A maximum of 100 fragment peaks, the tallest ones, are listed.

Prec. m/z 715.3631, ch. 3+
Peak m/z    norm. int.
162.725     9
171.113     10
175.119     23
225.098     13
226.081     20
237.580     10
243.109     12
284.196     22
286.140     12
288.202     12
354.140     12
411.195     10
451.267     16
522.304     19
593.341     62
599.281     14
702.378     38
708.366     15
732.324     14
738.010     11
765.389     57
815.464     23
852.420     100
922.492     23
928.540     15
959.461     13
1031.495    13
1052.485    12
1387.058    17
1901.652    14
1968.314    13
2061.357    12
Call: LGLVSHSVEQNQSGDAAYLR (confidence 99%)
Modifications: none
Chemical formula: C91H146N28O32
Theoretical neutral mass: 2143.0658 Da
Explained intensity: 58%
Backbone bonds with an ion: 11 of 19
Source protein: AU RNA binding protein/enoyl-CoA hydratase (AUH, A0A671Y2S1)
Position in protein: 241-260
Taxon: Sparus aurata
Residues whose order the peaks leave open: L1-G2, V4-E9, Q10-Q12
Peak assignments: 175.119 [y(1)], 288.202 [y(2)], 451.267 [y(3)], 522.304 [y(4)], 593.341 [y(5)], 708.366 [y(6)], 765.389 [y(7)], 852.420 [y(8)], 171.113 [b(2)], 284.196 [b(3)], 922.492 [b(9)], 225.098 [internal SH], 243.109 [internal QN]

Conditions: Species: Sparus aurata. Conditions of this sample: material: liver; trial: overcrowding; time: 54 days. Proteins were proteolysed with trypsin. Mass spectrometer: Q Exactive.